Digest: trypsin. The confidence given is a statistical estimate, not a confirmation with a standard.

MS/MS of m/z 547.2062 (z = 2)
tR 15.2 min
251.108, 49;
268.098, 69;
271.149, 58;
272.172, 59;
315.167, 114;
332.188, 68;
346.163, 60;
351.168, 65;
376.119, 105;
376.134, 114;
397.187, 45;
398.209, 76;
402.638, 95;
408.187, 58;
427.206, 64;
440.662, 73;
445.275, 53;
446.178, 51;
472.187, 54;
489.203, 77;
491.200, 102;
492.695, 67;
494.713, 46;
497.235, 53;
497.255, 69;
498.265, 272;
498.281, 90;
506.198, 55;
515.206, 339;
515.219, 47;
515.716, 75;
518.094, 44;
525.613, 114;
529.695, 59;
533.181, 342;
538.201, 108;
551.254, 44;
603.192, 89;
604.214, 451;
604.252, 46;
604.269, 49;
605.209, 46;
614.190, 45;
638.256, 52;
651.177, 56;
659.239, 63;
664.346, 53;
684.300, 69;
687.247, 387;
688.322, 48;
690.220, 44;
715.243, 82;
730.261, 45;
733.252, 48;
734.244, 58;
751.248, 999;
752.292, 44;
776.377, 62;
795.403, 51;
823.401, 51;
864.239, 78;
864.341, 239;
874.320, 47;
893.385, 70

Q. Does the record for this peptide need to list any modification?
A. Yes. Modification list: oxidation on M5 and phosphorylation on Y7.

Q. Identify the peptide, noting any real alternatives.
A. GGDLM(+15.99)AY(+79.97)DR (prob. 0.99)

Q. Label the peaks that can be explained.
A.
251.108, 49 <?>;
268.098, 69 <?>;
271.149, 58 <?>;
272.172, 59 <?>;
315.167, 114 <?>;
332.188, 68 <?>;
346.163, 60 <?>;
351.168, 65 <?>;
376.119, 105 <?>;
376.134, 114 <y5 2+>;
397.187, 45 <?>;
398.209, 76 <?>;
402.638, 95 <?>;
408.187, 58 <?>;
427.206, 64 <?>;
440.662, 73 <?>;
445.275, 53 <?>;
446.178, 51 <?>;
472.187, 54 <b5-H2O>;
489.203, 77 <?>;
491.200, 102 <?>;
492.695, 67 <?>;
494.713, 46 <?>;
497.235, 53 <?>;
497.255, 69 <?>;
498.265, 272 <?>;
498.281, 90 <?>;
506.198, 55 <?>;
515.206, 339 <?>;
515.219, 47 <?>;
515.716, 75 <?>;
518.094, 44 <?>;
525.613, 114 <?>;
529.695, 59 <?>;
533.181, 342 <y3>;
538.201, 108 <precursor-H2O 2+>;
551.254, 44 <?>;
603.192, 89 <?>;
604.214, 451 <y4>;
604.252, 46 <?>;
604.269, 49 <?>;
605.209, 46 <?>;
614.190, 45 <?>;
638.256, 52 <?>;
651.177, 56 <?>;
659.239, 63 <?>;
664.346, 53 <?>;
684.300, 69 <?>;
687.247, 387 <?>;
688.322, 48 <?>;
690.220, 44 <?>;
715.243, 82 <?>;
730.261, 45 <?>;
733.252, 48 <y5-H2O>;
734.244, 58 <?>;
751.248, 999 <y5>;
752.292, 44 <?>;
776.377, 62 <?>;
795.403, 51 <?>;
823.401, 51 <?>;
864.239, 78 <?>;
864.341, 239 <y6>;
874.320, 47 <?>;
893.385, 70 <?>

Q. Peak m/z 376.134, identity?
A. You are looking at y5 2+ at m/z 376.134, which corresponds to the last 5 residues (MAYDR), charge 2+.